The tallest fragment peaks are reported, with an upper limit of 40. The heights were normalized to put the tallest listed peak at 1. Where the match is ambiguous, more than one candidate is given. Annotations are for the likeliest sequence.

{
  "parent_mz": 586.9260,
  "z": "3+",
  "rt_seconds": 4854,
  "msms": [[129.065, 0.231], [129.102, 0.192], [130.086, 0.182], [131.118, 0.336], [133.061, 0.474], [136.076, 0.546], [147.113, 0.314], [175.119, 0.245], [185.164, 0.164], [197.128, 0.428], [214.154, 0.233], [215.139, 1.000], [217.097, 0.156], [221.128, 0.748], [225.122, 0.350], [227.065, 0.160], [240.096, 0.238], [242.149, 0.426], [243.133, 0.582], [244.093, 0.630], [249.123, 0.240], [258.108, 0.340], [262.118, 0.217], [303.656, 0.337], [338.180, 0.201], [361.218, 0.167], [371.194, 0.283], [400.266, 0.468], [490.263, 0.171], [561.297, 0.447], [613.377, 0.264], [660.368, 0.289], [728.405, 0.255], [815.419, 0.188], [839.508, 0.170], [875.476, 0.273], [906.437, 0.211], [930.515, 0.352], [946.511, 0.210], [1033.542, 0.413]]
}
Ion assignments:
- 175.119: y(1)
- 361.218: y(2)
- 490.263: y(3)
- 561.297: y(4)
- 660.368: y(5)
- 906.437: y(7)
- 262.118: b(2)
ID: FNADEFEDMVAEK(cm)R
Match confidence: 40%

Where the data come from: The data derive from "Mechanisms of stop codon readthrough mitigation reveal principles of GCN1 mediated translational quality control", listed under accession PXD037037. Species listed for the study: Caenorhabditis elegans and Homo sapiens. The peptides come from proteins digested with trypsin. Data were collected with HCD fragmentation on Q Exactive HF.